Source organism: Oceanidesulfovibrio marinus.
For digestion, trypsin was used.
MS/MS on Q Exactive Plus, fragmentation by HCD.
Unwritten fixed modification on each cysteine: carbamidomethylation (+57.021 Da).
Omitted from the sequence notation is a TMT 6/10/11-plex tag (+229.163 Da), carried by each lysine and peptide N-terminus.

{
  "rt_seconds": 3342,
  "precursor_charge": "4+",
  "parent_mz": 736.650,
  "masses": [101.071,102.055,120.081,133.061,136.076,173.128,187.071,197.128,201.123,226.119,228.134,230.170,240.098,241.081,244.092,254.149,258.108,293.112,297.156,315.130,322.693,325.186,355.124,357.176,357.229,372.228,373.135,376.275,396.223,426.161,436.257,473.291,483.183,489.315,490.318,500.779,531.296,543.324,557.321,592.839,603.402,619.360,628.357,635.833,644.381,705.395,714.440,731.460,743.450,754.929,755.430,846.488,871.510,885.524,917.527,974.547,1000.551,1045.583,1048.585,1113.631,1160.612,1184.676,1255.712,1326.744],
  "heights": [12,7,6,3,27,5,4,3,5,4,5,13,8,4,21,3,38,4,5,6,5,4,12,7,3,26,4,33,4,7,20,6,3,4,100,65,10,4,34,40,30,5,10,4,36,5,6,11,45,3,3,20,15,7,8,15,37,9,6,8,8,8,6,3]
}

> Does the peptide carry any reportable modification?
None.

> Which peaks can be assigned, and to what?
imm. Q (101.071) | imm. E (102.055) | int TV-CO (173.128) | int DA (187.071) | int TV (201.123) | int VQ (228.134) | whole tag (230.170) | int QE-H2O (240.098) | int QD (244.092) | int QE (258.108) | int QDA (315.130) | int EQD-H2O (355.124) | int VQE (357.176) | int EQD (373.135) | y1 (376.275) | y2-NH3 (473.291) | y2 (490.318) | b3 (531.296) | y3 (603.402) | y10-H2O++ (635.833) | b4 (644.381) | y4-NH3 (714.440) | y4 (731.460) | b5 (743.450) | y5 (846.488) | b6 (871.510) | y6 (917.527) | y7 (974.547) | b7 (1000.551) | y8 (1045.583) | b8 (1113.631) | y9 (1160.612) | b9 (1184.676) | b10 (1255.712) | b11 (1326.744)

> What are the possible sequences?
TAELVQEIAAATVEQDAGADQINK, 99%

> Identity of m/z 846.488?
Peak at m/z 846.488, assigned y5: the last 5 residues (DQINK), charge 1+.

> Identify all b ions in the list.
b3, b4, b5, b6, b7, b8, b9, b10 and b11.

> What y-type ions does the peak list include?
y1, y2, y3, y4, y5, y6, y7, y8 and y9.